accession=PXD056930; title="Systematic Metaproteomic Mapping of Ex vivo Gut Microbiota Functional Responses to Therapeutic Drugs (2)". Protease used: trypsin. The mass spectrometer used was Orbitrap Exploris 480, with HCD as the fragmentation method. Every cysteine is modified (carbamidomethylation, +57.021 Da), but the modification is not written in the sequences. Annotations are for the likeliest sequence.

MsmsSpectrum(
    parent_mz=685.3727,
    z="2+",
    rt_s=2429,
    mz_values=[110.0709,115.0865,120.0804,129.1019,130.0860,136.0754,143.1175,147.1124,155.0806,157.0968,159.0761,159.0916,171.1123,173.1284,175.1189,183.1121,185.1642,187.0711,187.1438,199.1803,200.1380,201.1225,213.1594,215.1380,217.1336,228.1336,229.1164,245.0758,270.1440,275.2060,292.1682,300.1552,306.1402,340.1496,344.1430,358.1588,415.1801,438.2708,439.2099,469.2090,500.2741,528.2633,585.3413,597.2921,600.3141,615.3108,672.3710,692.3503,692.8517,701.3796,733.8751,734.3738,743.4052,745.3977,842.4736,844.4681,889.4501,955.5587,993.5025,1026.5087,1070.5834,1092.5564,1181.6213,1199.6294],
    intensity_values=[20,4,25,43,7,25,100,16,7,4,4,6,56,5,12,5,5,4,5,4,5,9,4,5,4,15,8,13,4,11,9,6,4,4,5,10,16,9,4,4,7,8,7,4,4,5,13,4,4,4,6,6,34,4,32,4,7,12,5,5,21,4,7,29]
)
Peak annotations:
120.0804: imm F
129.1019: y1-H2O
130.0860: y1-NH3
136.0754: imm Y
143.1175: a2
147.1124: y1
159.0761: AS internal
171.1123: b2
185.1642: LV-CO internal
201.1225: VE-CO internal
213.1594: LV internal
229.1164: VE internal
245.0758: ED internal
275.2060: y2
300.1552: b3
340.1496: EDL-H2O internal
344.1430: VED internal
358.1588: EDL internal
415.1801: b4
438.2708: y3
469.2090: ASFY internal
528.2633: b5
585.3413: y4
600.3141: y10++
672.3710: y5
743.4052: y6
842.4736: y7
955.5587: y8
1070.5834: y9
1181.6213: y10-H2O
1199.6294: y10
Candidate: AVEDLVASFYKK (firm, 99%)
Calculated monoisotopic mass: 1368.7289 Da | Mass error: +1.4 ppm | Explained intensity: 74% | Bond coverage: 10 of 11 | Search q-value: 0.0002 | Order not fixed by the main ion series: A1-V2